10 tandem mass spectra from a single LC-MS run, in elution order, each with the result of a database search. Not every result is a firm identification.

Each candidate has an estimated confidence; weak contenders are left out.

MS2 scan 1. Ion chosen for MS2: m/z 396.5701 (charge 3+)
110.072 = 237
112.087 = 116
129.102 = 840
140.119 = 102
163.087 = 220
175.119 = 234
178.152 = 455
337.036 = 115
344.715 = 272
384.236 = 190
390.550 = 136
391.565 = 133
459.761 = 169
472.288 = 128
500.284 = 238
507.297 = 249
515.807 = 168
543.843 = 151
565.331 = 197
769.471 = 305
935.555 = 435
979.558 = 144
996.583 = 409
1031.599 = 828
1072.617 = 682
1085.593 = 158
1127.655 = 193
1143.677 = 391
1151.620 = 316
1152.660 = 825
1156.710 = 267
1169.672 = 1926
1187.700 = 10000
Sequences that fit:
#1 RLTEKTQRR 0.90
Precursor mass error: -0.8 ppm | Measured neutral mass: 1186.688 Da
Annotation:
175.119: y1
344.715: y5(2+)
459.761: y7(2+)
1031.599: y8
500.284: b4
507.297: b8(2+)
472.288: a4
1187.700: precursor
112.087: imm R-NH3

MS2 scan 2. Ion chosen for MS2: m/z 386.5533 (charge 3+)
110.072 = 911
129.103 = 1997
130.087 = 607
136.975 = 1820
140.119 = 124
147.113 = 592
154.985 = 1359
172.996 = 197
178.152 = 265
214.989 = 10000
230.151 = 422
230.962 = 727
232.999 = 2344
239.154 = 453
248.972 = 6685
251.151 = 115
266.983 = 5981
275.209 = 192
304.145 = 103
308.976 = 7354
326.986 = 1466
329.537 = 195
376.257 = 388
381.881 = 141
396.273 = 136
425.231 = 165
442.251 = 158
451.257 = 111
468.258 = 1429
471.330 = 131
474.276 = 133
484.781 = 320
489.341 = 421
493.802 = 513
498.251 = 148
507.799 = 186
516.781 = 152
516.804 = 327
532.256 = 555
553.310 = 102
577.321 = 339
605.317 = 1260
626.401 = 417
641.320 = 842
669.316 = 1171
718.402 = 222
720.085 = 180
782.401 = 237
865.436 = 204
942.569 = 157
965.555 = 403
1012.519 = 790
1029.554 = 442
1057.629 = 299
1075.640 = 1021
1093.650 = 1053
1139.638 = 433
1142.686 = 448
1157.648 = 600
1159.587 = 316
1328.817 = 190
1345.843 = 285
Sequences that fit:
#1 RM(+15.99)LDHLTKK 0.90
Precursor mass error: -0.5 ppm | Measured neutral mass: 1156.638 Da
Annotation:
147.113: y1
275.209: y2
376.257: y3
489.341: y4
626.401: y5
304.145: b2
532.256: b4
669.316: b5
782.401: b6
129.103: y1-H2O
130.087: y1-NH3
471.330: y4-H2O
468.258: b4-CH4SO
605.317: b5-CH4SO
718.402: b6-CH4SO
865.436: b7-H2O
641.320: a5
1157.648: precursor
110.072: imm H

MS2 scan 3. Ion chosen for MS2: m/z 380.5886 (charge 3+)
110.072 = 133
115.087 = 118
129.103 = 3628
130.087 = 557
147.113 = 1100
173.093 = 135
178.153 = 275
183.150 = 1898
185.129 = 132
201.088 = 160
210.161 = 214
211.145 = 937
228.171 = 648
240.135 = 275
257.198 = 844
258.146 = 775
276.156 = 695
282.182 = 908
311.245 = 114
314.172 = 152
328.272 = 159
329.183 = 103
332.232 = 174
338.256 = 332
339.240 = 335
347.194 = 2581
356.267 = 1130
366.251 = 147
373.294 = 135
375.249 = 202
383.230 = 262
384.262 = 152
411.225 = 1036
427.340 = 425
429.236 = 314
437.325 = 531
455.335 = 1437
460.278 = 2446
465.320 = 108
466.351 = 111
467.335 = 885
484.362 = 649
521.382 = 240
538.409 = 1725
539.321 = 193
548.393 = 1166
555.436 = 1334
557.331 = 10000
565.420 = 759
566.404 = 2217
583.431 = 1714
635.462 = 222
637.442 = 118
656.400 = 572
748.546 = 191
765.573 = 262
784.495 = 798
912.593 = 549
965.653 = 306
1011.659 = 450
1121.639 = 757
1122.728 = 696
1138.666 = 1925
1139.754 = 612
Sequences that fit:
#1 KVKKVPLAEK 0.99
Precursor mass error: +0.2 ppm | Measured neutral mass: 1138.744 Da
Annotation:
147.113: y1
276.156: y2
347.194: y3
460.278: y4
557.331: y5
656.400: y6
784.495: y7
912.593: y8
1011.659: y9
228.171: b2
356.267: b3
484.362: b4
583.431: b5
129.103: y1-H2O
130.087: y1-NH3
258.146: y2-H2O
329.183: y3-H2O
539.321: y5-H2O
210.161: b2-H2O
211.145: b2-NH3
338.256: b3-H2O
339.240: b3-NH3
466.351: b4-H2O
467.335: b4-NH3
565.420: b5-H2O
566.404: b5-NH3
332.232: b6-NH3(2+)
328.272: a3
555.436: a5
1139.754: precursor
173.093: int(AE-CO)
185.129: int(LA)
201.088: int(AE)
257.198: int(KK)
282.182: int(PLA)
314.172: int(LAE)
411.225: int(PLAE)
455.335: int(VKKV)

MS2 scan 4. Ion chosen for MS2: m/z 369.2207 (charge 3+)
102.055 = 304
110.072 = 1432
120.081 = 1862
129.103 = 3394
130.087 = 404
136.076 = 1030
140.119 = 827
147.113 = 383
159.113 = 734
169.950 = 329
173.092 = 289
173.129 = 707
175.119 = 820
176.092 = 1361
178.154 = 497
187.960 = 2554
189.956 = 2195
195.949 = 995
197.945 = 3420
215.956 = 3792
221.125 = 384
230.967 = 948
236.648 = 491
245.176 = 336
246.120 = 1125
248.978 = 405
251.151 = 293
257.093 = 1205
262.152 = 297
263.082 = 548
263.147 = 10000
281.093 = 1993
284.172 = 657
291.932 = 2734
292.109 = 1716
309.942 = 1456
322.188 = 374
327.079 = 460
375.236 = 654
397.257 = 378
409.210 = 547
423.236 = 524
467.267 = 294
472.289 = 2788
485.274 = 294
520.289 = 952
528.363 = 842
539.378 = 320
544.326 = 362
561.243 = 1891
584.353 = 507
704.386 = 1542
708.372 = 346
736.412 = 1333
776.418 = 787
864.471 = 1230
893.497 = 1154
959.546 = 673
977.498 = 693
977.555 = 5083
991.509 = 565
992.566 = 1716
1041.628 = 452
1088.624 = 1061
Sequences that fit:
#1 KIRTSPTFR 0.90
Precursor mass error: -0.1 ppm | Measured neutral mass: 1104.640 Da
Annotation:
175.119: y1
322.188: y2
423.236: y3
520.289: y4
708.372: y6
864.471: y7
977.555: y8
959.546: y8-H2O
120.081: imm F

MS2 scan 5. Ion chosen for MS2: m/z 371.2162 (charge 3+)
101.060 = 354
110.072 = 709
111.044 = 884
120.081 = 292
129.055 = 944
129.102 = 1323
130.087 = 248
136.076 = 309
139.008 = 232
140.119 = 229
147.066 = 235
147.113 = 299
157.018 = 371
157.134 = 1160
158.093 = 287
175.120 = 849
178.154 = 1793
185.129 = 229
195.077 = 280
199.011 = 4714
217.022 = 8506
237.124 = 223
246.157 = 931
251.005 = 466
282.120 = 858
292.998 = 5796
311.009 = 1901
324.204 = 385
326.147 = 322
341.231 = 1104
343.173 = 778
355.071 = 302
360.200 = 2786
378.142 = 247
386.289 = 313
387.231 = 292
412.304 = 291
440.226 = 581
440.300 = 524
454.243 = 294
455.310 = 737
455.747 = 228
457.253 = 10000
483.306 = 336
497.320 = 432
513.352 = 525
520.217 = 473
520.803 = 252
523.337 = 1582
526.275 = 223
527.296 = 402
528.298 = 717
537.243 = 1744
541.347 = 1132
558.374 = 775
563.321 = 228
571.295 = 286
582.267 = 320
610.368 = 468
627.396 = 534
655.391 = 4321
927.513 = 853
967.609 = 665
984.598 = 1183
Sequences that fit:
#1 AIRVTNPNAR 0.99
Precursor mass error: +0.9 ppm | Measured neutral mass: 1110.627 Da
Annotation:
175.120: y1
246.157: y2
360.200: y3
457.253: y4
571.295: y5
927.513: y8
520.803: y9(2+)
185.129: b2
341.231: b3
440.300: b4
541.347: b5
655.391: b6
158.093: y1-NH3
343.173: y3-NH3
440.226: y4-NH3
455.747: y8-NH3(2+)
324.204: b3-NH3
523.337: b5-H2O
157.134: a2
412.304: a4
513.352: a5
627.396: a6
326.147: int(NPN)

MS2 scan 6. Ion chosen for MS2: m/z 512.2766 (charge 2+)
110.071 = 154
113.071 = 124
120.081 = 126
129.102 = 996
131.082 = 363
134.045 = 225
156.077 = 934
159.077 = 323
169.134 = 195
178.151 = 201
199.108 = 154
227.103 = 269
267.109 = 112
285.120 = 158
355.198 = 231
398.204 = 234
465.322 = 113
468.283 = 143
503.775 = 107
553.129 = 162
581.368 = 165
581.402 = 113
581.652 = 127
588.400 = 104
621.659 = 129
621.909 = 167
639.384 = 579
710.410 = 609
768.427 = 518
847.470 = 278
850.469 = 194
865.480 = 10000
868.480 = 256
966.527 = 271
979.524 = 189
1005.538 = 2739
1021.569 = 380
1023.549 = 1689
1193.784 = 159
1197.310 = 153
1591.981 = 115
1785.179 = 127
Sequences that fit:
#1 GTPEKILEH 0.99
Precursor mass error: -1.0 ppm | Measured neutral mass: 1022.539 Da
Annotation:
156.077: y1
285.120: y2
398.204: y3
639.384: y5
768.427: y6
865.480: y7
966.527: y8
159.077: b2
868.480: b8
267.109: y2-H2O
847.470: y7-H2O
850.469: b8-H2O
131.082: a2
1023.549: precursor
199.108: int(TP)
227.103: int(PE)
355.198: int(PEK)
468.283: int(PEKI)
581.368: int(PEKIL)
710.410: int(PEKILE)
110.071: imm H

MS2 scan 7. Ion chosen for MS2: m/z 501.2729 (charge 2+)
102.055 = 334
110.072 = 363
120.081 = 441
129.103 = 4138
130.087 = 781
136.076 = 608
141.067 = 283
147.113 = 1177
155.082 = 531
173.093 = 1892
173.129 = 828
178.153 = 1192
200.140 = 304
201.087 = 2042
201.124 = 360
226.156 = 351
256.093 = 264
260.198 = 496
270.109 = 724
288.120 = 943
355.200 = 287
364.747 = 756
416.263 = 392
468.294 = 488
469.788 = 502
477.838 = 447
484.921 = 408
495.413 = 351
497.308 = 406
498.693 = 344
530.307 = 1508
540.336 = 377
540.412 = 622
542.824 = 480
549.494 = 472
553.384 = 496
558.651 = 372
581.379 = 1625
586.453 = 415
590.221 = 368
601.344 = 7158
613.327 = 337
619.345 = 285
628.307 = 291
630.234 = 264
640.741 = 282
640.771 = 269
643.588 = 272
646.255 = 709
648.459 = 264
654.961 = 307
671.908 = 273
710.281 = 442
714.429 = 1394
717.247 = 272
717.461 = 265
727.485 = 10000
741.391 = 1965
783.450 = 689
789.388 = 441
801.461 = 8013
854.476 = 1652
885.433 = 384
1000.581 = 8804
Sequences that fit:
#1 AESIANQRI 0.99
Precursor mass error: +1.1 ppm | Measured neutral mass: 1000.531 Da
Annotation:
416.263: y3
530.307: y4
601.344: y5
714.429: y6
801.461: y7
201.087: b2
288.120: b3
783.450: y7-H2O
270.109: b3-H2O
173.093: a2
102.055: imm E

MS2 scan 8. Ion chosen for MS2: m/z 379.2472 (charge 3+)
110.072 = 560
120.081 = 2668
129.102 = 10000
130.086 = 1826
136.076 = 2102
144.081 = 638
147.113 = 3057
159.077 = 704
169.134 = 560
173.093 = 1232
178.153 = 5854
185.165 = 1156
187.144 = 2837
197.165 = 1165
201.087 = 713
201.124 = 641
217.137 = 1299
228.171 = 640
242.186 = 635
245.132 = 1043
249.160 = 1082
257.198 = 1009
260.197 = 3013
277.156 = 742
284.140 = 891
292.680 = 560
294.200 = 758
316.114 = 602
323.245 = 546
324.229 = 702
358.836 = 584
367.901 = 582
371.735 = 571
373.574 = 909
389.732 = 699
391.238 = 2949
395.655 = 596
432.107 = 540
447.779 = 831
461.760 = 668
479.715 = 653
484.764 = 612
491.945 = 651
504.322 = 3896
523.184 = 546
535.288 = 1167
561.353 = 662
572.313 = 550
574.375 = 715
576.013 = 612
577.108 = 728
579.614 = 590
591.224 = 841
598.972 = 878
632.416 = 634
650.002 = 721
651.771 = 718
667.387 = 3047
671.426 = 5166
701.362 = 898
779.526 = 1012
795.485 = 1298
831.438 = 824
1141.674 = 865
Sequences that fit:
#1 KLVKYLMLK 0.50
#2 KLVKYLMIK 0.50
The sequence fits with Ile and with Leu.
Measured neutral mass: 1134.720 Da
Annotation, taking the likeliest candidate:
147.113: y1
260.197: y2
391.238: y3
504.322: y4
667.387: y5
795.485: y6
447.779: y7(2+)
242.186: b2
632.416: b5
129.102: y1-H2O
130.086: y1-NH3
389.732: y6-NH3(2+)
323.245: b3-H2O
324.229: b3-NH3
373.574: precursor-NH3(3+)
136.076: imm Y

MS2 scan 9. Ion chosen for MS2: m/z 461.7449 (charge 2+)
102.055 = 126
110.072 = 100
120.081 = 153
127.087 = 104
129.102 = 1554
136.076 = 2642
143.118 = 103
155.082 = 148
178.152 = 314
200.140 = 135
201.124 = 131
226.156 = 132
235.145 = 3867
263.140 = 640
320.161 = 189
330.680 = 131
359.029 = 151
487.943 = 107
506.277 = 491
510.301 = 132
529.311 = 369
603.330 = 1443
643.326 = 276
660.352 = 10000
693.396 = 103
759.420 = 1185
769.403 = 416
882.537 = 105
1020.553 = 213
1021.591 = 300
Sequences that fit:
#1 YVGPSLRM 0.98
Precursor mass error: +1.1 ppm | Measured neutral mass: 921.475 Da
Annotation:
506.277: y4
603.330: y5
660.352: y6
330.680: y6(2+)
759.420: y7
263.140: b2
320.161: b3
643.326: y6-NH3
235.145: a2
127.087: int(GP-CO)
155.082: int(GP)
201.124: int(SL)
136.076: imm Y

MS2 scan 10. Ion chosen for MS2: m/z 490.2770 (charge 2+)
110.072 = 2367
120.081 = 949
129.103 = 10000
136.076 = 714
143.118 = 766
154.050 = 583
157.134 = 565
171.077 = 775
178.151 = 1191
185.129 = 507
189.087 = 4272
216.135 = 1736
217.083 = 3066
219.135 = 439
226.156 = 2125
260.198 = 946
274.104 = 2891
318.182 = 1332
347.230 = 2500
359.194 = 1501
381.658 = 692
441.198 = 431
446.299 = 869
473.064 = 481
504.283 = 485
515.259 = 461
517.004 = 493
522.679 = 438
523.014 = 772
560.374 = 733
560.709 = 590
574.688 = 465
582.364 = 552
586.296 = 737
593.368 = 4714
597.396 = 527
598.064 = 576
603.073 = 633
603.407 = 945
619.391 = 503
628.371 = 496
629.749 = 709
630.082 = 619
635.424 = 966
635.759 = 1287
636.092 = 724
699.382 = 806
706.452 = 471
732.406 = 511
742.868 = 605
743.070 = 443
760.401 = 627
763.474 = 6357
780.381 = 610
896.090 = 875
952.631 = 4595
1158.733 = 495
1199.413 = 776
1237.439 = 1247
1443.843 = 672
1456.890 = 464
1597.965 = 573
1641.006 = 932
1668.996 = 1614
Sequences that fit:
#1 SEGIFVSKI 0.99
Precursor mass error: +0.9 ppm | Measured neutral mass: 978.539 Da
Annotation:
260.198: y2
347.230: y3
446.299: y4
593.368: y5
706.452: y6
763.474: y7
217.083: b2
274.104: b3
189.087: a2
318.182: int(GIF)
120.081: imm F

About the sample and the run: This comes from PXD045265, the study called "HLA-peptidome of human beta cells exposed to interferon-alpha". Species: Homo sapiens. HLA-I immunoprecipitation with W6/32 antibody, peptides eluted in 10% acetic acid, fractionated by RP-HPLC (odd/even pools), analysed on Ultimate 3000 RSLCnano with Fusion Lumos, C18 column, DDA, label-free. Sample conditions: strain: ECN90 beta-cell line; material: pancreatic beta cells; treatment: interferon-alpha; fraction: even HPLC fractions pool. No protease was used to prepare these peptides.